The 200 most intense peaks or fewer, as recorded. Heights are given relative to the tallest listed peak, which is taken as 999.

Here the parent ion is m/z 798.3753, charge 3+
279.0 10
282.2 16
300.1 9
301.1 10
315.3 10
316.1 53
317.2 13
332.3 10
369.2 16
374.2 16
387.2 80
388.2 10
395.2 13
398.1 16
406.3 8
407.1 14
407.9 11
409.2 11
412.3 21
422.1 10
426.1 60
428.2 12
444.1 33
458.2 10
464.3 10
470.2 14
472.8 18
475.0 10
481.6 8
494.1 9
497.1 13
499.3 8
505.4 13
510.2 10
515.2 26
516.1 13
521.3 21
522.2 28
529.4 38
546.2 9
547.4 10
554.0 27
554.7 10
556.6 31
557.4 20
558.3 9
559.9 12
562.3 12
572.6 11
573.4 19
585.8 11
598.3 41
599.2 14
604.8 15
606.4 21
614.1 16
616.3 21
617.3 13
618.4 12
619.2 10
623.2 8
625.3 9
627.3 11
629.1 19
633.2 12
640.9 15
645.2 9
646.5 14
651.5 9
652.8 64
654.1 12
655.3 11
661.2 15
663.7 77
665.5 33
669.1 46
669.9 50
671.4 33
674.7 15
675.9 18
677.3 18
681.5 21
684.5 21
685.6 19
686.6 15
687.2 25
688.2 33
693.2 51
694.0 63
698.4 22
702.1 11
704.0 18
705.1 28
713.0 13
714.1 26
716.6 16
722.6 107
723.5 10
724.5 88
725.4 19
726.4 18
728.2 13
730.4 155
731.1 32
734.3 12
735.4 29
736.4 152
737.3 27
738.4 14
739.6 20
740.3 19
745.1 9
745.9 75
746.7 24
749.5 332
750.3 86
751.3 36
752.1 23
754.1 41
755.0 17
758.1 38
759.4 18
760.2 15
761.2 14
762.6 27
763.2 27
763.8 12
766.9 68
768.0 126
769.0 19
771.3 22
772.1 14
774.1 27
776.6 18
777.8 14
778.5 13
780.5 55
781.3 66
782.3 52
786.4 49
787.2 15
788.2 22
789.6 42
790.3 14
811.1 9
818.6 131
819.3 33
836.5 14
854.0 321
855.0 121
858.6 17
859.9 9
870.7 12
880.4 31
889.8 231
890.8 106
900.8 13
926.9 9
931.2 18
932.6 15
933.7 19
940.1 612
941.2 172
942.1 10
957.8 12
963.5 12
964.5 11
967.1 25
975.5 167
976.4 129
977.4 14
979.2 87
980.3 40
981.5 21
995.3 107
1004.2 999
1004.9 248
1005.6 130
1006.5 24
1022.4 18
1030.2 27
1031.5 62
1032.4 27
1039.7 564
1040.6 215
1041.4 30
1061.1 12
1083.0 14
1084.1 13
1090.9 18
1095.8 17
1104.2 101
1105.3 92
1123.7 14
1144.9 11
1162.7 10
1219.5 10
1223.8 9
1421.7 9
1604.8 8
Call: DAEAGATAATGAASSEKDKEAEAGGK [near certain]
Modified residues: none; Formula: C95H157N29O43; Calculated monoisotopic mass: 2392.0990 Da; Mass error: +2.1 ppm; Matched intensity: 42%; Observed mass: 2392.104 Da; Residues the ladder does not order: D1-A2, A12-E16, K17-K26
Fragment annotation: 1004.2: y22++, 940.1: y20++, 1039.7: y23++, 854.0: y18++, 889.8: y19++, 975.5: y21++, 736.4: b17-H2O++ or y24+++, 818.6: y17++, 768.0: y16++, 995.3: y22-H2O++, 1104.2: y24++, 387.2: b4, 426.1: b5-H2O, 316.1: b3, 598.3: b7-H2O, 687.2: b8, 616.3: b7, 681.5: b16++, 739.6: y15++, 599.2: b7-H2O isotope, 388.2: b4 isotope

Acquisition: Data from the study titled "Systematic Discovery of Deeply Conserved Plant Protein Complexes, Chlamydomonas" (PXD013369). Species: Chlamydomonas reinhardtii. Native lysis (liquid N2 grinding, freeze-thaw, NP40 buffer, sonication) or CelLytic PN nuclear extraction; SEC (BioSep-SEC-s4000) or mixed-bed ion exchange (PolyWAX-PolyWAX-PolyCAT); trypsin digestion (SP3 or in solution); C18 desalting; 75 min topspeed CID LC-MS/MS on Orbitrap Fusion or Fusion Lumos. Experimental condition: run type: fraction series; strain: UTEX 2337 (cell wall-less); material: whole cells; extract: nuclear extract (CelLytic PN kit); method: size exclusion fractionation (BioSep-SEC-s4000), Orbitrap Fusion; fraction: 14. The sample was digested using trypsin. Expect fragment mass errors of up to 0.5 m/z.